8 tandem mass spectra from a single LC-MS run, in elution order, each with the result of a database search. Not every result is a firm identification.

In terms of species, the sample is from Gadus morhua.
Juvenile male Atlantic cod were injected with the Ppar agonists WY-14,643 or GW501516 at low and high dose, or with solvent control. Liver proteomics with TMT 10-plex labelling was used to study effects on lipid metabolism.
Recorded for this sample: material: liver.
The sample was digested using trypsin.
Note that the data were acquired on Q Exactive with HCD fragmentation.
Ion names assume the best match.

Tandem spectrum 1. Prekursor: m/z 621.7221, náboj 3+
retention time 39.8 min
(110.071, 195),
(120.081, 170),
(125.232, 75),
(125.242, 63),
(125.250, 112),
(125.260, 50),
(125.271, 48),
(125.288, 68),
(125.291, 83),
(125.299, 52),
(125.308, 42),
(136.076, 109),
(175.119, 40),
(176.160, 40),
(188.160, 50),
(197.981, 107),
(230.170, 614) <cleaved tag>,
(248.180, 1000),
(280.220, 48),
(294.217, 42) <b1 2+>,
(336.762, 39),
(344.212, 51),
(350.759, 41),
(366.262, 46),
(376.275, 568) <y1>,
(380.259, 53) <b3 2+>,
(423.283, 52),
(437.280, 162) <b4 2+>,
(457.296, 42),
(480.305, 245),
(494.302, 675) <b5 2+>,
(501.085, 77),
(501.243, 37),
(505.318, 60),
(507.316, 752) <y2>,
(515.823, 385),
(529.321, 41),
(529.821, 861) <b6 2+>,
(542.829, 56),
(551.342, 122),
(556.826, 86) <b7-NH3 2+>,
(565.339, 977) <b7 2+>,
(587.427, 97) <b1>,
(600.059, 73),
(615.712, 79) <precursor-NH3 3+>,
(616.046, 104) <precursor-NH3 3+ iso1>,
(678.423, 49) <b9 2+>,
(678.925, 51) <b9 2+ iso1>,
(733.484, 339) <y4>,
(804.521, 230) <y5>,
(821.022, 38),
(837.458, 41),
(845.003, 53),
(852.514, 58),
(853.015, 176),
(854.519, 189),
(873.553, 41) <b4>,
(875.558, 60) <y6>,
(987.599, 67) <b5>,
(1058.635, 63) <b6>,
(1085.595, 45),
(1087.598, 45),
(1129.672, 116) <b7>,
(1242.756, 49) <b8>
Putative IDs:
- [+229.1629]-K[+229.1629]ATNNAAIIMK[+229.1629] picked at isotope +1 (prob. 0.99)
Formula: C74[13C]12H151N18[15N]3O21S; Bonds covered: 9 of 10; Protein match: Glia maturation factor, beta (GMFB, A0A8C5C717); Taxon: Gadus morhua; Neutral mass: 1862.144 Da (M+1 peak)

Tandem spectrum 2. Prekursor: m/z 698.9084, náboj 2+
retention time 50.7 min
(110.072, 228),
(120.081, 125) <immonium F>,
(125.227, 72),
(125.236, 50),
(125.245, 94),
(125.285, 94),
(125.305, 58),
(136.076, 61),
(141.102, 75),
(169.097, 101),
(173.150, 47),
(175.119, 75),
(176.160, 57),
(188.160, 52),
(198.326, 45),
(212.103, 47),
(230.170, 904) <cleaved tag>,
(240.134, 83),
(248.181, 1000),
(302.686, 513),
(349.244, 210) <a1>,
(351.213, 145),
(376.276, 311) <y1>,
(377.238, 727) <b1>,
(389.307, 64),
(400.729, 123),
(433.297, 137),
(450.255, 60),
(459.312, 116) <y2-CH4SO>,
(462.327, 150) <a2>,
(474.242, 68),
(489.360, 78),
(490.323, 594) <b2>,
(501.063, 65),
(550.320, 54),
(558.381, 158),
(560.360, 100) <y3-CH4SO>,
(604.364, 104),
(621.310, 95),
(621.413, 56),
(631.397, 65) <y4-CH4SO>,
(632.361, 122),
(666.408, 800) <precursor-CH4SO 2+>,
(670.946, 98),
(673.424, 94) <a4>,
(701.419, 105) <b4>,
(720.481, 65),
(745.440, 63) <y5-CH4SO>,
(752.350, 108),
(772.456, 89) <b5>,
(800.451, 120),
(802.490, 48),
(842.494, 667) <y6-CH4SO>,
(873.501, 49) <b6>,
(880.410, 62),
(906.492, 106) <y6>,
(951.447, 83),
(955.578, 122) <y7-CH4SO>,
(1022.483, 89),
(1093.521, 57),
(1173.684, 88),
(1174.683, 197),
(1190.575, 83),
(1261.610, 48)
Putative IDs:
- [+229.1629]-FLPNATM[+15.9949]K[+229.1629] picked at isotope +1 (prob. 0.99)
Formula: C58[13C]8H108N12[15N]2O16S; Bonds covered: 6 of 7; Neutral mass: 1395.802 Da (M+1 peak)

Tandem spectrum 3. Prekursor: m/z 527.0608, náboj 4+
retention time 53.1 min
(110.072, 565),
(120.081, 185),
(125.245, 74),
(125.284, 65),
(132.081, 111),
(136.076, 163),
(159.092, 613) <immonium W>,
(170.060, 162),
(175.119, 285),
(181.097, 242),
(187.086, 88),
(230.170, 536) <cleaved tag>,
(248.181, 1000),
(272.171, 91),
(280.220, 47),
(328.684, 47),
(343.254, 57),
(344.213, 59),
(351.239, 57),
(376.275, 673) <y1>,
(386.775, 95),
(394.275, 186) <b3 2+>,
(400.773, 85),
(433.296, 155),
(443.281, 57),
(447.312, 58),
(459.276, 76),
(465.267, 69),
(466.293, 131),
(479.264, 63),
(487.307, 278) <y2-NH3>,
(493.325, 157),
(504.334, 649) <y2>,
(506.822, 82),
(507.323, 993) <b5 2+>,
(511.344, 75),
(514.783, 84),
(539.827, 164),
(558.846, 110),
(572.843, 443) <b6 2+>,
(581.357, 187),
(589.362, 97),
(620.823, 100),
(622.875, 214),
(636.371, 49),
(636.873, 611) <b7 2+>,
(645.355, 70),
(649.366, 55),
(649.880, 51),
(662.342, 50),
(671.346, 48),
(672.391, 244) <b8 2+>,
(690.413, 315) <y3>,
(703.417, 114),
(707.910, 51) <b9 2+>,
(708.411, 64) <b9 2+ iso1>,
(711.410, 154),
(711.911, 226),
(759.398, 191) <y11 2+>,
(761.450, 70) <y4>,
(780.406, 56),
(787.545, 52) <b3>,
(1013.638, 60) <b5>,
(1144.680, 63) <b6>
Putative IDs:
- [+229.1629]-K[+229.1629]LSPEMQAAWQK[+229.1629] picked at isotope +1 (prob. 0.99)
Formula: C87[13C]12H161N20[15N]3O24S; Bonds covered: 9 of 11; Protein match: Hemoglobin subunit beta-1 (hbb1, P84610); Taxon: Gadus morhua; Neutral mass: 2104.214 Da (M+1 peak)

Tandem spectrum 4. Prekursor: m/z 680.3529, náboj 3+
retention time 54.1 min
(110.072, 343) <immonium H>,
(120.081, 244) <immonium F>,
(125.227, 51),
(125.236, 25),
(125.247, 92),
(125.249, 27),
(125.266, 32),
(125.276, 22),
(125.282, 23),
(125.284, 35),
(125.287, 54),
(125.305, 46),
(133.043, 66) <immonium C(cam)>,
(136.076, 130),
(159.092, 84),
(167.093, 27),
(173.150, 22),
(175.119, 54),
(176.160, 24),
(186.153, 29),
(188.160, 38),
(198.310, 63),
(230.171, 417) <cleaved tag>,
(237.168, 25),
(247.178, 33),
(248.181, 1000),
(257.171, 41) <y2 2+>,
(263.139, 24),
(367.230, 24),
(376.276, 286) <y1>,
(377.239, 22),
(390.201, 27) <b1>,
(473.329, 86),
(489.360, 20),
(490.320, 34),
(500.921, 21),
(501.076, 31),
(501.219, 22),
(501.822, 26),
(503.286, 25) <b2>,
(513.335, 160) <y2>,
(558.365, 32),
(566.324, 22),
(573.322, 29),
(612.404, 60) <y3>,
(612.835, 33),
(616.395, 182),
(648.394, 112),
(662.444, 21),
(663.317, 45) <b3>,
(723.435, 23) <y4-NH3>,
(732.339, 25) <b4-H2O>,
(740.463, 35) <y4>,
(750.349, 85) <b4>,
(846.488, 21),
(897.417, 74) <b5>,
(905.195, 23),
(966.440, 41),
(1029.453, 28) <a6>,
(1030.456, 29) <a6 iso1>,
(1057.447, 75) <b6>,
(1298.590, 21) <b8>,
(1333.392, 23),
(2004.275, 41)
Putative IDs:
- [+229.1629]-C[+57.0215]IC[+57.0215]SFC[+57.0215]LQQVHK[+229.1629] picked at isotope +1 (prob. 0.99)
Formula: C82[13C]8H146N22[15N]2O23S3; Bonds covered: 10 of 11; Neutral mass: 2038.037 Da (M+1 peak)

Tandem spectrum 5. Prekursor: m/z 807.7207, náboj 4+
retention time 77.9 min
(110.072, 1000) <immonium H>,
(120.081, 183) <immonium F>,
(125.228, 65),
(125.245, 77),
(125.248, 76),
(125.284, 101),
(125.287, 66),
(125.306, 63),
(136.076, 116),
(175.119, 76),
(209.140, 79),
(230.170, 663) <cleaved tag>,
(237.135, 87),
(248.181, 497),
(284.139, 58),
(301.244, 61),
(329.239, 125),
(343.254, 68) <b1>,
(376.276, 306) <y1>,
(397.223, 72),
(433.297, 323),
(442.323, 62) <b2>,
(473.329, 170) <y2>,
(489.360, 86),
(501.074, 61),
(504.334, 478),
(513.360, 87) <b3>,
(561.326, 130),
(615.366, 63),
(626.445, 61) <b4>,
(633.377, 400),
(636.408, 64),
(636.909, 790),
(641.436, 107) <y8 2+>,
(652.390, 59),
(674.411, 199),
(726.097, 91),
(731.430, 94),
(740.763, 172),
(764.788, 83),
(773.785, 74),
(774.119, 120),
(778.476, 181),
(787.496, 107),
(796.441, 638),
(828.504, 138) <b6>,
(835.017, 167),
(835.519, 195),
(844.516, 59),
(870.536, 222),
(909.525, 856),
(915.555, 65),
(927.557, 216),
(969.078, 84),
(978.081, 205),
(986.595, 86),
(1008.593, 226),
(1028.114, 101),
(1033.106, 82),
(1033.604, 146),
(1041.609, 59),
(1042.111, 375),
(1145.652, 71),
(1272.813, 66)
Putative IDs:
- [+229.1629]-LVAISDITSAFNGEHC[+57.0215]PALLGK[+229.1629]PK[+229.1629] picked at isotope +2 (prob. 0.55)
- [+229.1629]-LVAISDITSAFN[+0.9840]GEHC[+57.0215]PALLGK[+229.1629]PK[+229.1629] picked at isotope +1 (prob. 0.15)
The 1 Da shift has two readings: isotope or deamidation.
Neutral mass: 3226.854 Da (M+2 peak)

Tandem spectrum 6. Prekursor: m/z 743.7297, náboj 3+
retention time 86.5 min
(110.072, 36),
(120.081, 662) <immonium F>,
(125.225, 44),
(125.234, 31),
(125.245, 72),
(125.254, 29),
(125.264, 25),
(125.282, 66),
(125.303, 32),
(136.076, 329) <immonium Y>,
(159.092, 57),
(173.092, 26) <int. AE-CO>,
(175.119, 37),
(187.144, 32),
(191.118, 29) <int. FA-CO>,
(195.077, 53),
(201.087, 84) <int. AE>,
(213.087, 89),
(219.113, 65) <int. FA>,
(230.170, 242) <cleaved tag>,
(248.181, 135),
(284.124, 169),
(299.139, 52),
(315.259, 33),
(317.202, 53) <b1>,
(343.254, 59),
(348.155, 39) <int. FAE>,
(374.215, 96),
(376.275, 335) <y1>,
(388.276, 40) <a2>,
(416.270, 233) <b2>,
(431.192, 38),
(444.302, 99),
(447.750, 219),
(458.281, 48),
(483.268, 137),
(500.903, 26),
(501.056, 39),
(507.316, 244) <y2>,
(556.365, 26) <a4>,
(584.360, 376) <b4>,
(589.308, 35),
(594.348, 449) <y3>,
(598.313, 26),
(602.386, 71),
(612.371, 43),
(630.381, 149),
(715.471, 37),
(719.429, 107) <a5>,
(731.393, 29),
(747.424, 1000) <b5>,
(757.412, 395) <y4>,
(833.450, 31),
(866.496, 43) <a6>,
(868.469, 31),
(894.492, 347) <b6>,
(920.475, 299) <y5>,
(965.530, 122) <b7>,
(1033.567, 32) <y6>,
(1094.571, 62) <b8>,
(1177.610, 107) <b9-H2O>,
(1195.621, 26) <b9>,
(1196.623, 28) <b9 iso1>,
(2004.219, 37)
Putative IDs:
- [+229.1629]-SVPAYFAETLYYSMK[+229.1629] picked at isotope +1 (prob. 0.99)
Formula: C100[13C]8H160N18[15N]2O28S; Bonds covered: 13 of 14; Protein match: Annexin (anxa5b, A0A8C5D2B7); Taxon: Gadus morhua; Neutral mass: 2228.167 Da (M+1 peak)

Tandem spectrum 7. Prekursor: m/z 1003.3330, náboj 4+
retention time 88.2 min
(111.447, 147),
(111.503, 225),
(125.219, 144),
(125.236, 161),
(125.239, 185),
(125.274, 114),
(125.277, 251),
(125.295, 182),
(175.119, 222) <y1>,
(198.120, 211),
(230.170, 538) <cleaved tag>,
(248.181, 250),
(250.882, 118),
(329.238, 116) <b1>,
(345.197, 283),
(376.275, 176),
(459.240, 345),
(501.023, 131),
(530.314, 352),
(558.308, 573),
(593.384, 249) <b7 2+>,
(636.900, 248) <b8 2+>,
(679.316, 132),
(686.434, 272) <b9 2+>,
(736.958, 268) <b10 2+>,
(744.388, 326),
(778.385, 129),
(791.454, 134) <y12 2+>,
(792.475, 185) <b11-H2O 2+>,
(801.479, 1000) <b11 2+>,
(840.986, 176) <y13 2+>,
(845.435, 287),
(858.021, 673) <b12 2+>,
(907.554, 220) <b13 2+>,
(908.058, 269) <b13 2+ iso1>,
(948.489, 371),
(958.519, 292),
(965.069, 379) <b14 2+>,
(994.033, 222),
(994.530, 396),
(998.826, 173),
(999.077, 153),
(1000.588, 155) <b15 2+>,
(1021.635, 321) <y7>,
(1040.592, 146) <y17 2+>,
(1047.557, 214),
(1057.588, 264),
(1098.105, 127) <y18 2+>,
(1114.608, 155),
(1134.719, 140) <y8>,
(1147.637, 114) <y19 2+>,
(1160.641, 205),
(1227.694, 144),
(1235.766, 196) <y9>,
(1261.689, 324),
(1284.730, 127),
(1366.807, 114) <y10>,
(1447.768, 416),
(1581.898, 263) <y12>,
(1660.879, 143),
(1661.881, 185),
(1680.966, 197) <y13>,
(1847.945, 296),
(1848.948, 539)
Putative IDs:
- [+229.1629]-VSLK[+229.1629]GIESVTELVDANTIVNTMTLGGIVYK[+229.1629]R picked at isotope +2 (prob. 0.99)
Formula: C170[13C]12H310N41[15N]3O53S; Bonds covered: 17 of 30; Protein match: Fatty acid-binding protein, liver (fabp1, A0A8C4Z617); Taxon: Gadus morhua; Neutral mass: 4009.303 Da (M+2 peak)

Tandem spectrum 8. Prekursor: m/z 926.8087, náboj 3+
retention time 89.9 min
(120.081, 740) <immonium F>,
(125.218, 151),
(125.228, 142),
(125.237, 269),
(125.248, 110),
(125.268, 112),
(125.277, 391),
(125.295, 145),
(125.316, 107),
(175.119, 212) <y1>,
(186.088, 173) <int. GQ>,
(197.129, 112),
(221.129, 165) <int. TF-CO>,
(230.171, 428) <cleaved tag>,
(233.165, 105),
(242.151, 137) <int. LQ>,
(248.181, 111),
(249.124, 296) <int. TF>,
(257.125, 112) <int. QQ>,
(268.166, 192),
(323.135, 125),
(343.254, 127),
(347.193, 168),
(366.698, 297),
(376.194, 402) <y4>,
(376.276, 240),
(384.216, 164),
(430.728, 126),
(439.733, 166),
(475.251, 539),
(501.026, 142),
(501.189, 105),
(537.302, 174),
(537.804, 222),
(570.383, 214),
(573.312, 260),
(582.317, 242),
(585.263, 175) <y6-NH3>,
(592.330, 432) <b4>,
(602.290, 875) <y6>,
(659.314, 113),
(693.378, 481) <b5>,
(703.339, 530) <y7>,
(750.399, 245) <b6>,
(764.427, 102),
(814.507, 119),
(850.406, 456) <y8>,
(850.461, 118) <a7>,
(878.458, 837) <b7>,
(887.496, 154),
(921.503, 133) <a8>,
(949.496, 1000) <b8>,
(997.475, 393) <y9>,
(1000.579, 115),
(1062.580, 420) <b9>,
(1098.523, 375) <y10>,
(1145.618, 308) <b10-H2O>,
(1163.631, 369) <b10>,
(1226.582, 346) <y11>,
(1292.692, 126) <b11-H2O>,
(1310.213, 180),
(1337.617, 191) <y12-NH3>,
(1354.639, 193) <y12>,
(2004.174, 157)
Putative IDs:
- [+229.1629]-GGTFTGQAITFLQQTFFTPEGGSR picked at isotope +1 (prob. 0.99)
Formula: C123[13C]4H190N31[15N]O38; Bonds covered: 16 of 23; Protein match: VWFA domain-containing protein (A0A8C5F6H0); Taxon: Gadus morhua; Neutral mass: 2777.404 Da (M+1 peak)